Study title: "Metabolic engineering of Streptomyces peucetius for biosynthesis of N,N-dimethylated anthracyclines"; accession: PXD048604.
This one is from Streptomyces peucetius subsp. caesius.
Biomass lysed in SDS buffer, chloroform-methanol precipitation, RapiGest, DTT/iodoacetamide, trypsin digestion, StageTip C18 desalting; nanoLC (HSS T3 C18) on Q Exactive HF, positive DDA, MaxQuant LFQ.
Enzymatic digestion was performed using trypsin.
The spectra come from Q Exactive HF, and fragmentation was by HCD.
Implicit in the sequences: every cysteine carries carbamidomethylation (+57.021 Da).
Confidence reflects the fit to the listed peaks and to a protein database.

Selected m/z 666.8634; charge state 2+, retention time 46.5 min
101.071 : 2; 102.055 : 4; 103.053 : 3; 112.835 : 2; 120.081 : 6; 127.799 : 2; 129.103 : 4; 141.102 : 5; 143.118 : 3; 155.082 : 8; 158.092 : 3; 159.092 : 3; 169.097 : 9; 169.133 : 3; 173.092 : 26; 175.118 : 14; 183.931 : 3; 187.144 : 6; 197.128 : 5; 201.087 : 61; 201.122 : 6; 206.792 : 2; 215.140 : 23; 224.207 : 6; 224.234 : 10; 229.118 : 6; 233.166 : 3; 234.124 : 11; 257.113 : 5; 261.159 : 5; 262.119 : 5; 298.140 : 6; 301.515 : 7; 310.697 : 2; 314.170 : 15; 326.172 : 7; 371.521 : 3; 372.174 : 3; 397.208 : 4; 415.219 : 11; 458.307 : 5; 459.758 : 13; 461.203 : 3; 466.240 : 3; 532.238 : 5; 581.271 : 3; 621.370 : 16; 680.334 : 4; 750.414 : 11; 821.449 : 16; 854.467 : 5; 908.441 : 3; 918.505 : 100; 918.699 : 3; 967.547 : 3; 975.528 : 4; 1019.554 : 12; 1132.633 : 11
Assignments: 175.12 -> y1; 458.31 -> y4; 621.37 -> y5; 750.41 -> y6; 821.45 -> y7; 918.51 -> y8; 459.76 -> y8²⁺; 1019.55 -> y9; 1132.63 -> y10; 201.09 -> b2; 314.17 -> b3; 415.22 -> b4; 158.09 -> y1-NH3; 397.21 -> b4-H2O; 173.09 -> a2; 141.10 -> internal PA-CO; 169.10 -> internal PA; 187.14 -> internal LT-CO; 197.13 -> internal LT-H2O; 215.14 -> internal LT; 298.14 -> internal PAE; 461.20 -> internal PAEY; 532.24 -> internal PAEYA; 102.06 -> E immonium
Top candidate: AELTPAEYAVLR
ID confidence: firm, 99%
Formula: C60H97N15O19
Intensity explained: 72%
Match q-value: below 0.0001
Protein match: peptide-methionine (R)-S-oxide reductase (msrB, A0ABY6IHJ4)
Residues whose order the peaks leave open: A1-E2, A9-L11